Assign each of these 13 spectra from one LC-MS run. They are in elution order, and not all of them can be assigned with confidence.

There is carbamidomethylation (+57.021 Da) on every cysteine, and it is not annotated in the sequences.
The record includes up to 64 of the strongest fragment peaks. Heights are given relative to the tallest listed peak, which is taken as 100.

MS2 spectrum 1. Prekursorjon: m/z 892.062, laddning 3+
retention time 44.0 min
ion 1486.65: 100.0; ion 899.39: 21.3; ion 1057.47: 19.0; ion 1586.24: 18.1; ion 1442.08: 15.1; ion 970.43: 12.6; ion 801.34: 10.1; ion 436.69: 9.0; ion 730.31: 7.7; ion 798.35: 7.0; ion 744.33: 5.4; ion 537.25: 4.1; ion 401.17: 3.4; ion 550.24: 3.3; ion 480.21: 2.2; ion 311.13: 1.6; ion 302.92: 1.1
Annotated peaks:
537.25  y_5
730.31  b_8
798.35  y_8
801.34  b_9
899.39  y_9
970.43  y_10
1057.47  y_11
1486.65  y_16
Best hit: QDAESGAAAASSAAPASSSSATSSSSSTDK
Certainty: good
Formula: C102H168N32O52 | Bond coverage: 8 of 29 | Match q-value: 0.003 | Taxon: Toxoplasma gondii

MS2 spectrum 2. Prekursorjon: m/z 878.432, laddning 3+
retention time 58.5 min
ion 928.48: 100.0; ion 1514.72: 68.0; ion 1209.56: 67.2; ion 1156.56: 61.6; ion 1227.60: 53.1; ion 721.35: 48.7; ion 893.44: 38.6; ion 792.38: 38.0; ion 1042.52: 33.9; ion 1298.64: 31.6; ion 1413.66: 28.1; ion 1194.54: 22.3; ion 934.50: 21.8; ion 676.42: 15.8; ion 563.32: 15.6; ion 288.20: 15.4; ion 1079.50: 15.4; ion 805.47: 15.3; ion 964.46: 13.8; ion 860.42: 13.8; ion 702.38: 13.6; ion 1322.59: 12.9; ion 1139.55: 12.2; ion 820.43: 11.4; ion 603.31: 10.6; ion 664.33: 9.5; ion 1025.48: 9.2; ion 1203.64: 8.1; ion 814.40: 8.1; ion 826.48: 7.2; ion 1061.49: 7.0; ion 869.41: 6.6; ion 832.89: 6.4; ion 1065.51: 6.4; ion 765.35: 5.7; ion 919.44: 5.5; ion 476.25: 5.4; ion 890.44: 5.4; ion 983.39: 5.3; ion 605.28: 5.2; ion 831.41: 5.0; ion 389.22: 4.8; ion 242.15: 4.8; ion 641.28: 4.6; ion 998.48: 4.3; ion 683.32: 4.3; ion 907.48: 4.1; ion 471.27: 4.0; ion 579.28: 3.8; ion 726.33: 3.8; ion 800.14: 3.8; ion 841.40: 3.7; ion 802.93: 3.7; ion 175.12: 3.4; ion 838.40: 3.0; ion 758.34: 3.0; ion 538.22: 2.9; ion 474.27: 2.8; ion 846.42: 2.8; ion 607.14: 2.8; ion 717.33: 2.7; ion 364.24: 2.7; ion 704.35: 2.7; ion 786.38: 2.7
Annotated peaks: nothing assigned
Best hit: unassigned
A peptide near this m/z would explain some peaks: LQTDAANNPEVEADIR, 2+, precursor 878.43. Ions: y_1 175.12, b_2 242.15, y_2 288.20, y_4 474.27, y_5 603.31, y_6 702.38, y_8 928.48, y_9 1042.52, y_10 1156.56, y_11 1227.60, y_12 1298.64, y_13 1413.66, y_14 1514.72

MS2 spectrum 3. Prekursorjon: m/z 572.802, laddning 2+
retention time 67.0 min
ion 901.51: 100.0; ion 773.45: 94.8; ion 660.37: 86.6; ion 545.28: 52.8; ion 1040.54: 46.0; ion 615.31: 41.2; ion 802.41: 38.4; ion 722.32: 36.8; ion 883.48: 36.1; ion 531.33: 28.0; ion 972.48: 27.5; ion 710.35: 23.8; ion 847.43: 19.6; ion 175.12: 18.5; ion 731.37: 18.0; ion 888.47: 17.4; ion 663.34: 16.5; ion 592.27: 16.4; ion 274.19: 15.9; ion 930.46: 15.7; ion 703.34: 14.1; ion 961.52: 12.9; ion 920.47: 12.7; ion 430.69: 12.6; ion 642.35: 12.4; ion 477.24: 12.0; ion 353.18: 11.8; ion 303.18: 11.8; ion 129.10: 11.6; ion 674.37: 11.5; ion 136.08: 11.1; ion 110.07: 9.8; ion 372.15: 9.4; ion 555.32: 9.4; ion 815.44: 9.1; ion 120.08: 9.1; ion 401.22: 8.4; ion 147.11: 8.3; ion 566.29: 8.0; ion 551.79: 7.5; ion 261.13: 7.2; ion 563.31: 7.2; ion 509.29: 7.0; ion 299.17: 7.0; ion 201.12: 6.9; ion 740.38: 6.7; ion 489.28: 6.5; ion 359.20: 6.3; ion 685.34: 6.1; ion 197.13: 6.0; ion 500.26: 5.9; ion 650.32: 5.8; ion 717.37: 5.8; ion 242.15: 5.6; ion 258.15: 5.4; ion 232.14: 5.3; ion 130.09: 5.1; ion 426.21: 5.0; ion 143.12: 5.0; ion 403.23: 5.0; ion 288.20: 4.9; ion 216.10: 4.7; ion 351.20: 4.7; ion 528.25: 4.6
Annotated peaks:
175.12  y_1
216.10  a_2
232.14  y_2
372.15  b_3
531.33  y_5
660.37  y_6
773.45  y_7
901.51  y_8
Best hit: NEQIESLVGR
Certainty: good
Formula: C47H81N15O18 | Bond coverage: 6 of 9 | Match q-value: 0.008

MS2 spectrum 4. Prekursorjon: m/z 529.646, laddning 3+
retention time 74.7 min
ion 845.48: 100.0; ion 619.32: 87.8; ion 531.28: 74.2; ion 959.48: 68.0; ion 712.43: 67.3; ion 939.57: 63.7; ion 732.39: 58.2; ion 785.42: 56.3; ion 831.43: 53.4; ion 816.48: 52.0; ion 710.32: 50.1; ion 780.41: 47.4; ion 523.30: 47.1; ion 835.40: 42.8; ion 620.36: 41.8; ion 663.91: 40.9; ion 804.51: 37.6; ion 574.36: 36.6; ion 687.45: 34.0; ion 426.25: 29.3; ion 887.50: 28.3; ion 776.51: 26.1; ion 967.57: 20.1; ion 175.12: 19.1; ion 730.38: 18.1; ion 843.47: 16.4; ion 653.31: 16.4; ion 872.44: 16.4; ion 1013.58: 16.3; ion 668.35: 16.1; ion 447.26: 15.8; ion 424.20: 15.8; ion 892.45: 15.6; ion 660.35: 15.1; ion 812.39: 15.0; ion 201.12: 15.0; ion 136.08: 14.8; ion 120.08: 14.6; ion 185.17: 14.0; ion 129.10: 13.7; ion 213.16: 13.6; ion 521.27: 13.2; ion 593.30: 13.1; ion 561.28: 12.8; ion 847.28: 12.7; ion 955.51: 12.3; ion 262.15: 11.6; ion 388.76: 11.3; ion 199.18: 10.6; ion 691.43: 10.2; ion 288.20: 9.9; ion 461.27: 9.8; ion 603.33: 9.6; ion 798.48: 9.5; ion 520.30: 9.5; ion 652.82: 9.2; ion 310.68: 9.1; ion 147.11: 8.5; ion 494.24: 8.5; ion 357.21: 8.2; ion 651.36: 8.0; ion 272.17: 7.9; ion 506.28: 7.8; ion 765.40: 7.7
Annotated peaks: nothing assigned
Best hit: unknown

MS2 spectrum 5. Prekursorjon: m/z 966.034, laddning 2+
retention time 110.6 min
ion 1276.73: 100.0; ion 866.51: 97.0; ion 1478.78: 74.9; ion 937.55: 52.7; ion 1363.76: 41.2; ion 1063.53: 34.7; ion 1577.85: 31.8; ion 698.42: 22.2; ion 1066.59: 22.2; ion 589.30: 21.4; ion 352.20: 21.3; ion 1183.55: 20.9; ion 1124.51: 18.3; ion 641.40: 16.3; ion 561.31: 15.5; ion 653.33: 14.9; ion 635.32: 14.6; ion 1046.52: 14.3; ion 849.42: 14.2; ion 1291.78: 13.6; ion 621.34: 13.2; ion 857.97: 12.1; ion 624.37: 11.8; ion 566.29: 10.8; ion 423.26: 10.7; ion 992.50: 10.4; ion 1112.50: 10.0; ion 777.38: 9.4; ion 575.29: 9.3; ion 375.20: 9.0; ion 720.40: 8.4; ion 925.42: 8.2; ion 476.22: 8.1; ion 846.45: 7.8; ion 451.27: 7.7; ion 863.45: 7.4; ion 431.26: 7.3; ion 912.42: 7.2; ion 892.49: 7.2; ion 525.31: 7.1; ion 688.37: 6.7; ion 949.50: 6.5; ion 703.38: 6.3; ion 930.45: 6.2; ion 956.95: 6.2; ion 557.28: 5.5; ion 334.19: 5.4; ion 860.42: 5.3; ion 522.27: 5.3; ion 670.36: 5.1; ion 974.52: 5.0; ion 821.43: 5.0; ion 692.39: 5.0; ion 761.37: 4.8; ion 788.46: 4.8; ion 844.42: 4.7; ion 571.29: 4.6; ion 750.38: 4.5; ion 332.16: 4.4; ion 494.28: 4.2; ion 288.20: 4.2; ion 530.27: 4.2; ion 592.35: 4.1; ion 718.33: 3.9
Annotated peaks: nothing assigned
Best hit: not identified
A peptide near this m/z would explain some peaks: LTHVDSPLEAPAGPLGQVK, 2+, precursor 965.03. Ions: b_3 352.20, y_4 431.26, b_4 451.27, b_5 566.29, y_6 641.40, b_6 653.33, y_7 698.42, b_7 750.38, y_9 866.51, y_10 937.55, b_9 992.50, y_11 1066.59, y_13 1276.73, y_14 1363.76, y_15 1478.78, y_16 1577.85

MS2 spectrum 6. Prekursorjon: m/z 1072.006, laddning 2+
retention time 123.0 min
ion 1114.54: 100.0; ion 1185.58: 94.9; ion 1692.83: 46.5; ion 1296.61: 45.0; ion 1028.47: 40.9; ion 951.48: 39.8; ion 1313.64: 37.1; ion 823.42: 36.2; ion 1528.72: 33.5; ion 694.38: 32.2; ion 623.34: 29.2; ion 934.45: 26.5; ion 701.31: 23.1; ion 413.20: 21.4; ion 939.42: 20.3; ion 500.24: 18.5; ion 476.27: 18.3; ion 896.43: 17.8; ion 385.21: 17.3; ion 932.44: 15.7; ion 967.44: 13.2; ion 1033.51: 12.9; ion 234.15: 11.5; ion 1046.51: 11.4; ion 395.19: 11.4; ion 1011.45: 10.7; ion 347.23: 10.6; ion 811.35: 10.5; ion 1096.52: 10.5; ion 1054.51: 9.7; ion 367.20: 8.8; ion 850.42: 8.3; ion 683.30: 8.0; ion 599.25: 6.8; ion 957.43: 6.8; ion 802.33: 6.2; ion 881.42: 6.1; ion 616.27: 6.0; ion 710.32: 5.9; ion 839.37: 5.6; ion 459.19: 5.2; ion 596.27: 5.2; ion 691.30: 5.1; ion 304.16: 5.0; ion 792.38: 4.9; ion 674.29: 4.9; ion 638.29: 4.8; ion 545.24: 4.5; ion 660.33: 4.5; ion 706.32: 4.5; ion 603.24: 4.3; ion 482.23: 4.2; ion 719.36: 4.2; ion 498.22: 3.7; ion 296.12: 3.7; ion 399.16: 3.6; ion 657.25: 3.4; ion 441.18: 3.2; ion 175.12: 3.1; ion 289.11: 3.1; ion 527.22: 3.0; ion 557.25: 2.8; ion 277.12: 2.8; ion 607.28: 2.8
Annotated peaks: nothing assigned
Best hit: no reliable match

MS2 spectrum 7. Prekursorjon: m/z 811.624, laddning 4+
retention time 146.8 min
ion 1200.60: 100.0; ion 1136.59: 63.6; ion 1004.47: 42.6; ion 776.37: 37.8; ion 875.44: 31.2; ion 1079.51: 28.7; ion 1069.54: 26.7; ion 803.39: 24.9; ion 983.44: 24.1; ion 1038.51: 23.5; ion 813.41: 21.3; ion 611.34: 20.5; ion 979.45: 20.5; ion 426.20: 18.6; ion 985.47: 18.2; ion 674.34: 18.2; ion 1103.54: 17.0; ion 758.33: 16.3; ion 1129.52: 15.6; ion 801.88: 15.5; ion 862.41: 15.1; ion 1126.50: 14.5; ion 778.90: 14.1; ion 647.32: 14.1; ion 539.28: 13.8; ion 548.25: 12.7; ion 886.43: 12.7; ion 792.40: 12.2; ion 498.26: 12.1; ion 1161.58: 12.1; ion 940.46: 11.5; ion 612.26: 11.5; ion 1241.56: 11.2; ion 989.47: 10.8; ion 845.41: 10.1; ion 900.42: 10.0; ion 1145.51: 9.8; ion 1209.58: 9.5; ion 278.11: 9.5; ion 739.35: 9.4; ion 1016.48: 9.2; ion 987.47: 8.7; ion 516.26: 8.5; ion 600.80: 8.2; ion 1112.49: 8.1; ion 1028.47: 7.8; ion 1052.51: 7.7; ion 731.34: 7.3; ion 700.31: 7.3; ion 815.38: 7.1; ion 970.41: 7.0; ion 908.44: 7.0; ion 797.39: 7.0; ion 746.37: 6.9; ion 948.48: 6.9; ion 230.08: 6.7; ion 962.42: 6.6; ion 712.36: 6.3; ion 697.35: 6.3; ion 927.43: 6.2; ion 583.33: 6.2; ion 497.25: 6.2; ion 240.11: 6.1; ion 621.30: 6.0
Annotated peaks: nothing assigned
Best hit: unidentified

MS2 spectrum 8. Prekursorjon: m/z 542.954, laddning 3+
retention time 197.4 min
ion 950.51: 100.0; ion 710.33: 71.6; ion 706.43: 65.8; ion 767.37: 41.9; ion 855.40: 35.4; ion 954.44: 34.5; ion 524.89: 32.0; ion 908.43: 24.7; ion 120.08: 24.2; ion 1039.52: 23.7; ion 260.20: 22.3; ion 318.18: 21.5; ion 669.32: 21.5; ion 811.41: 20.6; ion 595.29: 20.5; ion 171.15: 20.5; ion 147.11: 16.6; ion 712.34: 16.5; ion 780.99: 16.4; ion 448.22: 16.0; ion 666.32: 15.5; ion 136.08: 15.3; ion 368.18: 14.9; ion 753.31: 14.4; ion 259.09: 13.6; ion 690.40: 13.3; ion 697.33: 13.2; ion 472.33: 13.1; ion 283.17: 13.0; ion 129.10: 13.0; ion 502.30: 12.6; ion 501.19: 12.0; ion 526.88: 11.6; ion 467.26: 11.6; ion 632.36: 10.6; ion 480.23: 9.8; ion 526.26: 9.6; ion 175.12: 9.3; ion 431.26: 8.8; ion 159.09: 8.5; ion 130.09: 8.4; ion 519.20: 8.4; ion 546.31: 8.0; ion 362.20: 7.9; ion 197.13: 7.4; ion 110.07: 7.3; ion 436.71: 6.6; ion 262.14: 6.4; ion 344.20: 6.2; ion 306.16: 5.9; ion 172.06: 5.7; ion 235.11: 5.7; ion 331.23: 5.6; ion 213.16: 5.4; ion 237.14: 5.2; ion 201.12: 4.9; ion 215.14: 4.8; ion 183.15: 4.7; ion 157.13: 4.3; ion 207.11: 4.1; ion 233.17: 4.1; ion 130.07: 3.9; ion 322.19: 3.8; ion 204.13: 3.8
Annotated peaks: nothing assigned
Best hit: unknown

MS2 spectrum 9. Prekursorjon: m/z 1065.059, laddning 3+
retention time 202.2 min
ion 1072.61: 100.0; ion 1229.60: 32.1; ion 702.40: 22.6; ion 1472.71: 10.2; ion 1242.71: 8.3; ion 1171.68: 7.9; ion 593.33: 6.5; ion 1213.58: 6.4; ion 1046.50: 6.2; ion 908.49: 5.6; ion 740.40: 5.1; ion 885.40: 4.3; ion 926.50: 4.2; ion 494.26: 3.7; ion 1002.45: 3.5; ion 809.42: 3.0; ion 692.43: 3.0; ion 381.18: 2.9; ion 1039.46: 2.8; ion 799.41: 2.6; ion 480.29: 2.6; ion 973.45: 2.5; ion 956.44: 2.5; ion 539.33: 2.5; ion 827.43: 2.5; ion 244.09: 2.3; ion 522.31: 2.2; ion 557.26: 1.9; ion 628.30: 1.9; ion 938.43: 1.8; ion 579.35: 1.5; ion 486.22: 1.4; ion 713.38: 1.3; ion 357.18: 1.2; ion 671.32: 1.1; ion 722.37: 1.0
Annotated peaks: nothing assigned
Best hit: unassigned

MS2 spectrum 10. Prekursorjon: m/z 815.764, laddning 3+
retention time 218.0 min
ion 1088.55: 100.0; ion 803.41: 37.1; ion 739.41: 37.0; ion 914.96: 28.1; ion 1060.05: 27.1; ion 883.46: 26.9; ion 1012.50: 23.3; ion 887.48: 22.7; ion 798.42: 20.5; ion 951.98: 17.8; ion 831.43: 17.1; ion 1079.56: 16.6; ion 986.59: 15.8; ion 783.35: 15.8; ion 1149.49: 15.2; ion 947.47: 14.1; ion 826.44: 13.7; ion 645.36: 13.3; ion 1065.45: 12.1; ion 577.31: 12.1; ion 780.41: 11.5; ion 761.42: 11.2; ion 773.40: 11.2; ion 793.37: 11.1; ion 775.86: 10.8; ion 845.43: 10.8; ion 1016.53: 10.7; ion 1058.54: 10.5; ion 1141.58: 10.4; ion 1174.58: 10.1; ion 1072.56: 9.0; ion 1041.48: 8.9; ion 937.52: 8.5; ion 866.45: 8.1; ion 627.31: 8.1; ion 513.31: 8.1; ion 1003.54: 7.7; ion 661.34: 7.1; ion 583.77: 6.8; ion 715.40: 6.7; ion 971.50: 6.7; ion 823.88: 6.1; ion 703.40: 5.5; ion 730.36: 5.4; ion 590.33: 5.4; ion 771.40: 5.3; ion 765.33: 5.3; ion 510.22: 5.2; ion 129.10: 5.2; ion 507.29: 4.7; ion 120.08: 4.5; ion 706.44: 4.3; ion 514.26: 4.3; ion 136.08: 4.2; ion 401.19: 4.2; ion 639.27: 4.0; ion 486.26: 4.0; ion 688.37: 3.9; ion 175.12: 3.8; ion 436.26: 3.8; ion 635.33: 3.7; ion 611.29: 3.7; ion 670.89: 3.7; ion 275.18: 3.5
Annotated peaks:
129.10  a_2
577.31  y_5
887.48  y_16^2
1016.53  y_18^2
1060.05  y_19^2
1079.56  y_20-H2O^2
1088.55  y_20^2
1141.58  b_22-NH3^2
Best hit: GVLGSEELLTERDEGVLASLETK
Certainty: tentative

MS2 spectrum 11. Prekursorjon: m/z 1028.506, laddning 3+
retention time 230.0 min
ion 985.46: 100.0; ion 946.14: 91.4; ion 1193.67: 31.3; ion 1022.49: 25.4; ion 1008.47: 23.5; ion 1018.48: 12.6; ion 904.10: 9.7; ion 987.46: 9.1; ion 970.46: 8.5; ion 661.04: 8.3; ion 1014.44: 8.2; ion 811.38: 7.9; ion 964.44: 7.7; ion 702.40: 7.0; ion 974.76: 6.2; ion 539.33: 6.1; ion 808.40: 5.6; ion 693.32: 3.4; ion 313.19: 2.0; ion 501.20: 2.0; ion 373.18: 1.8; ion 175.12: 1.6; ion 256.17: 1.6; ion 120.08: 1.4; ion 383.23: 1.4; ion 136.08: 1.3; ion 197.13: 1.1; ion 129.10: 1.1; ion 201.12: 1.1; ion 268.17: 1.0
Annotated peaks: nothing assigned
Best hit: unidentified

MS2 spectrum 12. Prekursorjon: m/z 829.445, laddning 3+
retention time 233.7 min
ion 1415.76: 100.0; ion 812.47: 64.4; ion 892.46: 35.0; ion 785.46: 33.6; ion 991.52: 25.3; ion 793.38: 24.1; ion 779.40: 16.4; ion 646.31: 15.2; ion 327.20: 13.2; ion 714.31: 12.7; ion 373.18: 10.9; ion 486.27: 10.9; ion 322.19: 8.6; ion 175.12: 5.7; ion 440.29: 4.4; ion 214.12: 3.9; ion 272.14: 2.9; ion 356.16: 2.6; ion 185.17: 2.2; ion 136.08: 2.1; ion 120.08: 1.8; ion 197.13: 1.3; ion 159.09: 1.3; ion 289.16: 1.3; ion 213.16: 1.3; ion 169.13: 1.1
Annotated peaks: nothing assigned
Best hit: no peptide assigned

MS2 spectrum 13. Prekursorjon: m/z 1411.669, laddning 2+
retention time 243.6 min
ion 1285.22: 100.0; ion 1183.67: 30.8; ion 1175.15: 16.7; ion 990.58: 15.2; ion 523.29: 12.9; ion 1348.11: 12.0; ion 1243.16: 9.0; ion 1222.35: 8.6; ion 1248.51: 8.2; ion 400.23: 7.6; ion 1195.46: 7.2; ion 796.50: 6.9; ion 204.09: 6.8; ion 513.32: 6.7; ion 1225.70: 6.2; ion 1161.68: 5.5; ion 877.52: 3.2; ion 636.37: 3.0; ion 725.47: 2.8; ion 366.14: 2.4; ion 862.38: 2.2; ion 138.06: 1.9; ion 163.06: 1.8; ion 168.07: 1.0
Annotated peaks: nothing assigned
Best hit: no peptide assigned

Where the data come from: Species listed for the study: Homo sapiens and Toxoplasma gondii RH. Sample conditions: strain: RH AP2XII-1 mAID / AP2XI-2 mAID; material: infected human foreskin fibroblast cells; genotype: AP2XII-1 and AP2XI-2 conditional double knockdown (auxin-inducible degron); treatment: indole-3-acetic acid (AP2 depletion); time: 48 h; medium: DMEM with 10% fetal bovine serum. Cleavage enzyme: trypsin. For these measurements the instrument was Q Exactive HF.